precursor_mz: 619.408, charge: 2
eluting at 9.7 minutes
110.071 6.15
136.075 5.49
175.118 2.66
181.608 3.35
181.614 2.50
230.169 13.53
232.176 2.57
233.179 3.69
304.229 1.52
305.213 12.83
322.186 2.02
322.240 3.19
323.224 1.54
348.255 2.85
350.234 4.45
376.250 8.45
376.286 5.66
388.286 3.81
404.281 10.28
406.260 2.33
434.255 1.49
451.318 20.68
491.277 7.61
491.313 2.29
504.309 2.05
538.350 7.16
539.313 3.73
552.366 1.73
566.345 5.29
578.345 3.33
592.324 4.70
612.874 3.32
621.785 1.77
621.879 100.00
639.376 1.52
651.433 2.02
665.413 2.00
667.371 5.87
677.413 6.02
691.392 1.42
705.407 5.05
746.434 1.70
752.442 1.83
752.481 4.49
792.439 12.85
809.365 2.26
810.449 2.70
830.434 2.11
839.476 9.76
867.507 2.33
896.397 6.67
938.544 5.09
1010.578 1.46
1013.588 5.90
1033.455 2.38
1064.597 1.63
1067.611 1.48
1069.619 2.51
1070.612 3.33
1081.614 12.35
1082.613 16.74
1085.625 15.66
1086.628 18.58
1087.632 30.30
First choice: [TMTpro]-AGALAVK[TMTpro]
Reliability: moderate, 75%
Runners-up: something else [very weak, 25%]
Precursor neutral mass: 1236.801 Da
Matched peaks:
ion	m/z
cleaved tag	305.213
a1	348.255
b1	376.250
y1	451.318
b3	504.309

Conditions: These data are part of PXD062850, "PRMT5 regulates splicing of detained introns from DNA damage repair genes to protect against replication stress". The sample is from Homo sapiens. The sample: material: Merkel cell carcinoma cells. Digestion enzyme: trypsin. The spectra come from Orbitrap Eclipse, and fragmentation was by HCD.